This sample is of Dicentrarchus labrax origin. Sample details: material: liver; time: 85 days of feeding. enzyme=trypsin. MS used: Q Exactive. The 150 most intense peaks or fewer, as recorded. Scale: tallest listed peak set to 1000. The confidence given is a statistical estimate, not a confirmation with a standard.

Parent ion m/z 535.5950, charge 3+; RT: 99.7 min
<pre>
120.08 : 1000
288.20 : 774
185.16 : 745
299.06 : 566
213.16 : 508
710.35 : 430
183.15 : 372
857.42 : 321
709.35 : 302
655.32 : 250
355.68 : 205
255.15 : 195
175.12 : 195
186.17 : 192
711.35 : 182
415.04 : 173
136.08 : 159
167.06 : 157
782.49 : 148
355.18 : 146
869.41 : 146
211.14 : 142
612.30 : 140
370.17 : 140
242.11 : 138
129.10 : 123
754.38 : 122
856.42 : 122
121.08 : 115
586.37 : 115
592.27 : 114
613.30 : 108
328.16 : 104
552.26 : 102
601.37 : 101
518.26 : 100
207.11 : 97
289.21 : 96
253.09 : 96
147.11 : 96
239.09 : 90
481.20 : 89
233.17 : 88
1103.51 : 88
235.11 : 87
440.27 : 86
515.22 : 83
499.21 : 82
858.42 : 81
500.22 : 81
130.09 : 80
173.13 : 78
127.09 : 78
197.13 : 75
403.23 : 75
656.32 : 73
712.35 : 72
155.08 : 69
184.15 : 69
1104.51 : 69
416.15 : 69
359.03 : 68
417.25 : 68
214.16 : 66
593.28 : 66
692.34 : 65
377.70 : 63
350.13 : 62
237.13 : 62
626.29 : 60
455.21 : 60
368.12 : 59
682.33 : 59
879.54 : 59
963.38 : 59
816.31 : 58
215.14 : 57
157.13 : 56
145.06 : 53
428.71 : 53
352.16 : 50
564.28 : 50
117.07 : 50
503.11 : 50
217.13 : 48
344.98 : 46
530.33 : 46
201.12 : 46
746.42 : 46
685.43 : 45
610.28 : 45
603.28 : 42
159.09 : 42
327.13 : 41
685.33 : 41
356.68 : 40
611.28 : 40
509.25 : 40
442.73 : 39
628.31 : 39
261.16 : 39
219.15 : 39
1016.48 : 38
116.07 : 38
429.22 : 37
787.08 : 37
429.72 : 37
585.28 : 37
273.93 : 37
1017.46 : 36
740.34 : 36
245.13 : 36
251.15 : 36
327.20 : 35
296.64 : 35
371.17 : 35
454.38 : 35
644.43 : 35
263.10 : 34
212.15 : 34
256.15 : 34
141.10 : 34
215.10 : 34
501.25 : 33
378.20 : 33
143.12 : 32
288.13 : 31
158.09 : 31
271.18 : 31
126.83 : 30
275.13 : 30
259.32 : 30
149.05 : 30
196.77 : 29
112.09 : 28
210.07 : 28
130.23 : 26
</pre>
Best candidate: SGPLFSFDVHDDIR (99%)
Formula: C72H105N19O23
Monoisotopic mass: 1603.7631 Da
Explained intensity: 29%
Cleavages seen: 11 of 13
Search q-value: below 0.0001
Peak annotations: y1+ +R = 175.12, y2+ +I = 288.20, y3+ +D = 403.23, y4+ +D = 518.26, y5+ +H = 655.32, y5++ = 328.16, y6+ +V = 754.38, y6++ = 377.70, y7+ +D = 869.41, y8+ +F = 1016.48, y9+ +S = 1103.51, y9++ = 552.26, y11++ +LF = 682.33, b2+ +SG = 145.06, b3+ +P = 242.11, y1-NH3+ = 158.09, y2-NH3+ = 271.18, a2+ = 117.07, int(SFD) = 350.13, int(DVH) = 352.16, int(HDD) = 368.12, int(HDDI) = 481.20, R-NH3 immonium = 112.09, F immonium = 120.08, F immonium iso1 = 121.08, y2+ iso1 = 289.21, y6++ iso1 = 378.20, y5+ iso1 = 656.32, y9+ iso1 = 1104.51